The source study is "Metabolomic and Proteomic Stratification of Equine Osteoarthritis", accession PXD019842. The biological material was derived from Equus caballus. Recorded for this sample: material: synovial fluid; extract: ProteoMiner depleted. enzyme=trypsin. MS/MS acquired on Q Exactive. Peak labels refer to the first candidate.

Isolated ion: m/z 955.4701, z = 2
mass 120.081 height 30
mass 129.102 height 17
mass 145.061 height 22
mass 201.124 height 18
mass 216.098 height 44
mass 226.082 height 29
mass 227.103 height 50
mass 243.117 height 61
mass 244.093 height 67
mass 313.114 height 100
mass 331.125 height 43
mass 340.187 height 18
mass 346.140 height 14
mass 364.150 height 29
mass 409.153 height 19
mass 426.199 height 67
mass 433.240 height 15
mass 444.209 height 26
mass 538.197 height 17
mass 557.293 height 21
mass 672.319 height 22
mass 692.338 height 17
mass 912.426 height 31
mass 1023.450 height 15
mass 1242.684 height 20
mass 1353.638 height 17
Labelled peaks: {"y4": 433.240, "y6 +MQ": 692.338, "y8 +GY": 912.426, "y12": 1353.638, "b2 +(+57.02)-DA": 244.093, "b3 +S": 331.125, "b4 +L": 444.209, "b5 +L": 557.293, "b6 +D": 672.319, "y1-H2O": 129.102, "y9-NH3": 1023.450, "b2-H2O": 226.082, "b3-H2O": 313.114, "b4-H2O": 426.199, "a1": 145.061, "a2": 216.098, "int(SL)": 201.124}
Call: (+57.02)-DASLLDVVQGYMQQASK (likely)
Observed mass: 1908.926 Da